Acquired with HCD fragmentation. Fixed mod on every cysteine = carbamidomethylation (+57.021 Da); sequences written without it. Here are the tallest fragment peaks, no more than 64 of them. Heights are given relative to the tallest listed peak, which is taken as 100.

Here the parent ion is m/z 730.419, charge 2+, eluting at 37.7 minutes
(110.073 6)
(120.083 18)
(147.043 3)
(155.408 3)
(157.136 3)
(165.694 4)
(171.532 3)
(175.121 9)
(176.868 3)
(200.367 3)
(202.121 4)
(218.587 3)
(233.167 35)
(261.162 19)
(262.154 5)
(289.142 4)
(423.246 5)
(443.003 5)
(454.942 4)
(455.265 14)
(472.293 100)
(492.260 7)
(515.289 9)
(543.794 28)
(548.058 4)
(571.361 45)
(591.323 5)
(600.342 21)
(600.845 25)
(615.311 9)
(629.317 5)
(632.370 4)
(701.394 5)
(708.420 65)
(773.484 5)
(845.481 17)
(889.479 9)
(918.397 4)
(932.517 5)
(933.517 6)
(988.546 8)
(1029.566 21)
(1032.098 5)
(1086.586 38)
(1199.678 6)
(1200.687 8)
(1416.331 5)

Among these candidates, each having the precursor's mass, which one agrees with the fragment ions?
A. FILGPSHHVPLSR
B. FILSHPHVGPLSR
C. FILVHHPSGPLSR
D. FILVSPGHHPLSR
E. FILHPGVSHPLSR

A. Matched b and y ions by option: 17 for A, 9 for B, 9 for C, 9 for D and 9 for E.

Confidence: 0.99
Peak annotations:
| m/z | ion |
|---|---|
| 110.073 | H immonium |
| 120.083 | F immonium |
| 175.121 | y_1 |
| 233.167 | a_2 |
| 261.162 | b_2 |
| 262.154 | y_2 |
| 423.246 | y_7(2+) |
| 455.265 | y_4-17 |
| 472.293 | y_4 |
| 515.289 | y_9(2+) |
| 543.794 | y_10(2+) |
| 571.361 | y_5 |
| 600.342 | y_11(2+) |
| 600.845 | y_11(2+)+i |
| 708.420 | y_6 |
| 845.481 | y_7 |
| 889.479 | b_8 |
| 932.517 | y_8 |
| 933.517 | y_8+i |
| 988.546 | b_9 |
| 1029.566 | y_9 |
| 1086.586 | y_10 |
| 1199.678 | y_11 |